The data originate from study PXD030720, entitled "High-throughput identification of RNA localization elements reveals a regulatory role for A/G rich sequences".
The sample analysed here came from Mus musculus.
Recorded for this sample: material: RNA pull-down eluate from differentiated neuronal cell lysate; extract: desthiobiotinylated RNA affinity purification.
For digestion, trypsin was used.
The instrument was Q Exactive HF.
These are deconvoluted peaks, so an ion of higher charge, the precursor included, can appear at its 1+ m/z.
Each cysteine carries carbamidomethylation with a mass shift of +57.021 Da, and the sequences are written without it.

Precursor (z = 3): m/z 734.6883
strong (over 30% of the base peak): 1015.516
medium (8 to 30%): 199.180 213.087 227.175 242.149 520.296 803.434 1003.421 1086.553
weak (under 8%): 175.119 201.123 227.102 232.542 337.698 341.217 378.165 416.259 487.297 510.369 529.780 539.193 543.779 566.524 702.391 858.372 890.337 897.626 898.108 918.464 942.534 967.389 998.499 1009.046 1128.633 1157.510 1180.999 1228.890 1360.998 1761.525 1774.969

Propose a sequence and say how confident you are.
GTDSTSDPELIAPDTSQALQR, confident, 99%

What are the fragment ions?
1015.516 is y9 | 1003.421 is b10 | 199.180 is int. LI-CO | 242.149 is int. LQ | 803.434 is y7 | 1086.553 is y10 | 227.175 is int. LI | 213.087 is int. DP | 487.297 is y4 | 543.779 is y10^2+ | 918.464 is y8 | 175.119 is y1 | 227.102 is int. PE | 890.337 is b9 | 998.499 is y9-NH3 | 702.391 is y6 | 416.259 is y3